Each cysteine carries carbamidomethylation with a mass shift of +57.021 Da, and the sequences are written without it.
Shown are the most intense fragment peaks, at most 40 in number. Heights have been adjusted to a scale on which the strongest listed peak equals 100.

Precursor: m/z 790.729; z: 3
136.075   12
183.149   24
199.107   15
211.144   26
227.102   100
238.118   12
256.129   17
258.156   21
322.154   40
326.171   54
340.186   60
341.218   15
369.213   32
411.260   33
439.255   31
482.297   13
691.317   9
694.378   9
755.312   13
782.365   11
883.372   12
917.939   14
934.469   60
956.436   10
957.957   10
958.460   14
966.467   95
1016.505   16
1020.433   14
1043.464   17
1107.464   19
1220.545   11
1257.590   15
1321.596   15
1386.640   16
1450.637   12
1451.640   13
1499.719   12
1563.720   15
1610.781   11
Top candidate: LPEVPSAIIETLSHQNFGDM[Oxidation]R
Match confidence: near certain, 99%
Modified residues: oxidation on M20
Calculated monoisotopic mass: 2369.1685 Da
Matched intensity: 96%
Peak identities: y2 322.154, y6 755.312, y7 883.372, y8 1020.433, y9 1107.464, y10 1220.545, y11 1321.596, y12 1450.637, y13 1563.720, y13(2+) 782.365, y16(2+) 917.939, y17(2+) 966.467, b2 211.144, b3 340.186, b4 439.255, b7 694.378, y2-CH4SO 258.156, y6-CH4SO 691.317, y8-CH4SO 956.436, y9-CH4SO 1043.464, y11-CH4SO 1257.590, y12-CH4SO 1386.640, y13-CH4SO 1499.719, y17-CH4SO(2+) 934.469, y17-NH3(2+) 957.957, b19-NH3(2+) 1016.505, a2 183.149, a4 411.260, int. PE-CO 199.107, int. PE 227.102, int. PSA-H2O 238.118, int. PSA 256.129, int. PEV 326.171, int. PSAI 369.213, int. PSAII 482.297, y17-NH3(2+) 13C 958.460, y12 13C 1451.640

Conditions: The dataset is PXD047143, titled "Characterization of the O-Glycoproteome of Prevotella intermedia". Origin (species): Prevotella intermedia ATCC 25611 = DSM 20706. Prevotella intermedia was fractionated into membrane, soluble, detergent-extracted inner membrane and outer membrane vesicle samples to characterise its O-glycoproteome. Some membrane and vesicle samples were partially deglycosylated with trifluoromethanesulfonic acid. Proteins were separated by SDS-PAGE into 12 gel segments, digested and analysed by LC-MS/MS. Sample details: strain: ATCC 25611. Protein digestion was performed with trypsin. The instrument in this experiment was Orbitrap Fusion Lumos.